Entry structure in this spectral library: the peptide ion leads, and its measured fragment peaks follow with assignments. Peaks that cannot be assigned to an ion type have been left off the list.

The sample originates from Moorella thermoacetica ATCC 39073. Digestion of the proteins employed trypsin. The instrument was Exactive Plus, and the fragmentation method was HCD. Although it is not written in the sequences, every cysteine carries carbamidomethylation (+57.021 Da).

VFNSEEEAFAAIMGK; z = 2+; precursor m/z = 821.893
120.081|1.000 = imm. F / 129.102|0.377 = y1-H2O /
130.086|0.094 = y1-NH3 / 147.112|0.156 = y1 /
157.133|0.072 = int(AI-CO) / 174.087|0.066 = int(NS-CO) /
185.128|0.093 = int(AI) / 186.123|0.132 = y2-H2O /
201.087|0.049 = int(EA) / 202.082|0.188 = int(NS) /
204.134|0.375 = y2 / 217.080|0.082 = int(SE) /
219.149|0.801 = a2 / 247.143|0.436 = b2 /
259.093|0.059 = int(EE) / 262.118|0.191 = int(FN) /
290.150|0.056 = int(AFA) / 330.131|0.053 = int(EEA) /
335.174|0.571 = y3 / 346.123|0.049 = int(SEE) /
349.151|0.050 = int(FNS) / 361.187|0.209 = b3 /
448.261|0.271 = y4 / 519.295|0.261 = y5 /
590.332|0.260 = y6 / 737.401|0.247 = y7 /
808.440|0.219 = y8 / 835.351|0.060 = b7 /
937.483|0.160 = y9 / 1066.520|0.259 = y10 /
1177.553|0.057 = y11-H2O / 1195.561|0.154 = y11 /
1282.597|0.190 = y12 / 1396.641|0.125 = y13
Conf.: 0.99